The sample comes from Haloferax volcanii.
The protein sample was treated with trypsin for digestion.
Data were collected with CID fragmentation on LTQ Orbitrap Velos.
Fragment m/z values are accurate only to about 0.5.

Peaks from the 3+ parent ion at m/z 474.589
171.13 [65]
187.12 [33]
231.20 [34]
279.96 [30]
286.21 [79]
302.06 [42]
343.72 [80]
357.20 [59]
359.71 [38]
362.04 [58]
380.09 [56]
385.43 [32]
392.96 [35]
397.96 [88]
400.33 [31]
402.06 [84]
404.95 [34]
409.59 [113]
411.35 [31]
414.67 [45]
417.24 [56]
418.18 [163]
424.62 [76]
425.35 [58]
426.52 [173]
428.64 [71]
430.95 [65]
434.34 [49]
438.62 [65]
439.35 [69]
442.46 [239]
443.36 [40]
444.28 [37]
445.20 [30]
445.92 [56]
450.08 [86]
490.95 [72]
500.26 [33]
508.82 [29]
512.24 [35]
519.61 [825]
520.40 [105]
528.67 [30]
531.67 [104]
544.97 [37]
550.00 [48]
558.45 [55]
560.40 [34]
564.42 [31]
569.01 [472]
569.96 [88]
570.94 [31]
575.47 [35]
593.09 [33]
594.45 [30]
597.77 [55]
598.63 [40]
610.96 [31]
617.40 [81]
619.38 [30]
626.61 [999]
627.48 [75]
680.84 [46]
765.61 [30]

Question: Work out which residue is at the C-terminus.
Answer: Arginine (R).

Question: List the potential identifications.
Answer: GLDVGYMKPKGTR
Assignment confidence: secure

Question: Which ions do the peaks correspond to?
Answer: 171.13 (b2+), 286.21 (b3+), 343.72 (y6++), 409.59 (y7++), 418.18 (y11+++), 442.46 (b5+), 519.61 (y9++), 558.45 (y5+), 569.01 (y10++), 617.40 (y11-H2O++), 626.61 (y11++)